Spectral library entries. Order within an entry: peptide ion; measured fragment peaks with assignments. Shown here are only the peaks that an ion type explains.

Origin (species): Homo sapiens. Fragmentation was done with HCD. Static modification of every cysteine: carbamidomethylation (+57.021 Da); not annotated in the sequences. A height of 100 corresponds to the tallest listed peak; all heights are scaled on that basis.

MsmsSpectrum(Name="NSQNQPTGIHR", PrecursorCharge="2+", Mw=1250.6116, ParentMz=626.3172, ms2=[(174.089, 2, "a2"), (175.120, 19, "y1"), (202.084, 6, "b2"), (216.100, 4, "SQ internal"), (312.180, 19, "y2"), (330.143, 11, "b3"), (444.186, 10, "b4"), (482.289, 12, "y4"), (516.772, 6, "y9-H2O++"), (517.269, 15, "y9-NH3++"), (555.225, 4, "b5-NH3"), (572.246, 10, "b5"), (617.805, 22, "prec-NH3++"), (680.387, 100, "y6"), (790.441, 4, "y7-H2O"), (808.446, 13, "y7"), (905.458, 6, "y8-NH3"), (922.489, 24, "y8"), (1050.550, 4, "y9")])
Confidence: 99%

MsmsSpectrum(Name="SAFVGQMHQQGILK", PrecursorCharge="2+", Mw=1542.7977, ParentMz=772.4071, ms2=[(120.081, 93, "immonium F"), (129.102, 77, "y1-H2O"), (130.086, 12, "y1-NH3"), (147.113, 55, "y1"), (159.077, 11, "b2"), (242.187, 10, "y2-H2O"), (260.197, 43, "y2"), (288.133, 10, "b3-H2O"), (306.145, 100, "b3"), (405.211, 10, "b4"), (430.302, 12, "y4"), (570.301, 37, "y10++"), (619.838, 47, "y11++"), (686.415, 12, "y6"), (693.373, 46, "y12++"), (823.479, 29, "y7"), (954.519, 28, "y8"), (1139.597, 85, "y10"), (1238.667, 32, "y11"), (1284.608, 35, "b12")])
Confidence: 99%

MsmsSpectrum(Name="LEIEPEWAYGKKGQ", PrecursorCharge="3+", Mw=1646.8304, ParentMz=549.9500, ms2=[(159.091, 9, "immonium W"), (199.107, 22, "EP-CO internal"), (215.138, 100, "a2"), (227.101, 49, "EP internal"), (243.133, 50, "b2"), (332.192, 6, "y3"), (413.179, 6, "PEW internal"), (469.250, 6, "y8++"), (517.309, 23, "y5"), (582.294, 58, "y10++"), (680.370, 19, "y6"), (751.402, 35, "y7"), (937.488, 16, "y8"), (1163.579, 9, "y10")])
Confidence: 99%

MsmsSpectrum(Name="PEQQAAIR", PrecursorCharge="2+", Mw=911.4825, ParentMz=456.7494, ms2=[(175.119, 31, "y1"), (199.108, 38, "a2"), (227.103, 45, "b2"), (288.201, 6, "y2"), (355.158, 7, "b3"), (359.239, 8, "y3"), (430.278, 26, "y4"), (558.334, 32, "y5"), (669.367, 8, "y6-NH3"), (686.392, 100, "y6"), (815.436, 68, "y7")])
Confidence: 99%